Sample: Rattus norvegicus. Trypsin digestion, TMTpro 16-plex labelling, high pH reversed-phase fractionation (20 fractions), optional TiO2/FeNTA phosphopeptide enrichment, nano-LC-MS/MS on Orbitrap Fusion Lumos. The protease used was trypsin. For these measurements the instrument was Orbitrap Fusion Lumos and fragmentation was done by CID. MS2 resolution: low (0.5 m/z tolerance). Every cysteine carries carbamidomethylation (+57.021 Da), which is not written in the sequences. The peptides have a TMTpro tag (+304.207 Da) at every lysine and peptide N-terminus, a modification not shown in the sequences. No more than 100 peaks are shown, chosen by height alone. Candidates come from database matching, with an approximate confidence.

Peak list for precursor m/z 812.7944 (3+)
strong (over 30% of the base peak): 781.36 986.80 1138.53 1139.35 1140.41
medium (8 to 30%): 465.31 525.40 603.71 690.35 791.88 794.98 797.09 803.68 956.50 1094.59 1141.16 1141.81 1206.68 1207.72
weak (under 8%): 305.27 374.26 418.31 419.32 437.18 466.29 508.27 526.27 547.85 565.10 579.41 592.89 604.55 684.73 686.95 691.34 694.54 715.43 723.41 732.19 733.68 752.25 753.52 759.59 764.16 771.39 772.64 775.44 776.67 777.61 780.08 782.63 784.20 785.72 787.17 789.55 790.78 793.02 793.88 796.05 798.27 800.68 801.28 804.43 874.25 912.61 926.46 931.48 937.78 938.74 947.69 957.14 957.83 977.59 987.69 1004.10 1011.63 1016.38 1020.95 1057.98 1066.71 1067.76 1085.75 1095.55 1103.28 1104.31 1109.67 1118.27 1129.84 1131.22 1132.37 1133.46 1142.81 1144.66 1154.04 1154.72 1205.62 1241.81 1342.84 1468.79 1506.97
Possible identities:
1) CPQLQYTGVQKPGPVR (99%)
Modifications: only the fixed ones
Precursor error: +0.4 ppm
Explained intensity: 23%
Backbone bonds with an ion: 9 of 15
Protein: Latent transforming growth factor beta binding protein 3 (Ltbp3, A0A8I6AVC5)
Species: Rattus norvegicus
Precursor neutral mass: 2435.361 Da
Order not fixed by the main ion series: P2-Q3, Q10-K11, P12-R16
Peak labels:
| m/z | ion |
|---|---|
| 986.80 | y(15)^2 |
| 525.40 | y(5) |
| 465.31 | b(1) |
| 803.68 | b(4) |
| 956.50 | b(11)^2 |
| 1094.59 | b(6) |
| 690.35 | b(3) |
| 931.48 | b(5) |
| 1085.75 | y(7) |
| 1241.81 | y(9) |
| 526.27 | y(5)+i |
| 466.29 | b(1)+i |
| 592.89 | y(8)^2 |
| 691.34 | b(3)+i |
| 753.52 | y(11)^2 |
| 874.25 | y(13)^2 |
| 1342.84 | y(10) |
| 1095.55 | b(6)+i |